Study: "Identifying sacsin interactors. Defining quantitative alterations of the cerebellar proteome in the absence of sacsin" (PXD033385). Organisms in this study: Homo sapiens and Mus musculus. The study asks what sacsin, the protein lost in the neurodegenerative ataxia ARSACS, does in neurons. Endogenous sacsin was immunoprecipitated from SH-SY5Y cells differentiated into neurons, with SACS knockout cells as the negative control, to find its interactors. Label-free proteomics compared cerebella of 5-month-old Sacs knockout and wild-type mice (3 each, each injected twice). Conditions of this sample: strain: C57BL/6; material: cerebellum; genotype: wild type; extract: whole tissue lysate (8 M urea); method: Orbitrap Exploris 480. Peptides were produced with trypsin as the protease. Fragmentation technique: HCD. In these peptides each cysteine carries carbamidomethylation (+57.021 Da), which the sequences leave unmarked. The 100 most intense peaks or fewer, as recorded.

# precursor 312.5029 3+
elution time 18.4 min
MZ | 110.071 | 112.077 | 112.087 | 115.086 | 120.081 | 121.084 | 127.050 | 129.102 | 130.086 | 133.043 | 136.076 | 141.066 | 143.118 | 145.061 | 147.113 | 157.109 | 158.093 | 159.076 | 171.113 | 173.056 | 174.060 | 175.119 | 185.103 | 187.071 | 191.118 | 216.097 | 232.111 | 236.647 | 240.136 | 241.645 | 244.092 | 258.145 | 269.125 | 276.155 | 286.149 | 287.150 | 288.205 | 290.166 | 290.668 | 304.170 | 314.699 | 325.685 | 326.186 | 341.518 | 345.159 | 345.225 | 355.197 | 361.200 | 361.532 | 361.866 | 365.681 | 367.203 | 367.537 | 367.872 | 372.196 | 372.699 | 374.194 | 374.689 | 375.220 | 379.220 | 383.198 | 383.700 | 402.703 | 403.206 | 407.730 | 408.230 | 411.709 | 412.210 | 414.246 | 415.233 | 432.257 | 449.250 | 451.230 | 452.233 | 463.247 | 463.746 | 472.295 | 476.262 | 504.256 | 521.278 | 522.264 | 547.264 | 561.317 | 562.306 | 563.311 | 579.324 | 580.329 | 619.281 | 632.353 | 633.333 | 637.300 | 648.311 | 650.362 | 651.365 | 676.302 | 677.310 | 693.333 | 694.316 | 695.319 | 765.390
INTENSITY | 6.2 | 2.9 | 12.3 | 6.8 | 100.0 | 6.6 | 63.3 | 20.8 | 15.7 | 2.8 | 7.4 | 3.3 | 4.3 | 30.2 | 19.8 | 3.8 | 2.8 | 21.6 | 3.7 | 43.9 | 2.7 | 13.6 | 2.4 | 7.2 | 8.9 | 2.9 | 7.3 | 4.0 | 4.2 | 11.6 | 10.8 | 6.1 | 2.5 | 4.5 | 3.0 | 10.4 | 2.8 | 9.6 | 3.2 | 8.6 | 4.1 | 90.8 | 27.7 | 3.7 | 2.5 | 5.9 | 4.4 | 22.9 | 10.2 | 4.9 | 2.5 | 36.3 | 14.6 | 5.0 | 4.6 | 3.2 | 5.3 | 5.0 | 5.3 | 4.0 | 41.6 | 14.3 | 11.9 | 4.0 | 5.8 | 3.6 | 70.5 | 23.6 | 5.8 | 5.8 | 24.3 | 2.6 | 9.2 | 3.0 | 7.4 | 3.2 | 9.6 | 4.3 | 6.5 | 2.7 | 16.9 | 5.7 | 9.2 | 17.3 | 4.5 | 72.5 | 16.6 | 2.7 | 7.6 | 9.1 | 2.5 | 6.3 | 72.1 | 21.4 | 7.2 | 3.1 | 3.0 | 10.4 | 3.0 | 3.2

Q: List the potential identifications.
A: {"IGDAFREK": "99%"}

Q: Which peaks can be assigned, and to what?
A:
147.113 y1
276.155 y2
432.257 y3
579.324 y4
290.166 y4++
650.362 y5
325.685 y5++
765.390 y6
383.198 y6++
411.709 y7++
171.113 b2
129.102 y1-H2O
130.086 y1-NH3
414.246 y3-H2O
415.233 y3-NH3
561.317 y4-H2O
632.353 y5-H2O
633.333 y5-NH3
374.194 y6-H2O++
374.689 y6-NH3++
402.703 y7-H2O++
143.118 a2
258.145 a3
145.061 int. GD-CO
159.076 int. DA-CO
173.056 int. GD
187.071 int. DA
244.092 int. GDA
286.149 int. RE
504.256 int. AFRE
112.087 immonium R-NH3
120.081 immonium F
121.084 immonium F iso1
174.060 int. GD iso1
290.668 y4++ iso1
326.186 y5++ iso1
383.700 y6++ iso1
403.206 y7-H2O++ iso1
412.210 y7++ iso1
580.329 y4 iso1
651.365 y5 iso1

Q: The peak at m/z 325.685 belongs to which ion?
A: What appears at m/z 325.685 is y5++, namely the last 5 residues (AFREK), charge 2+.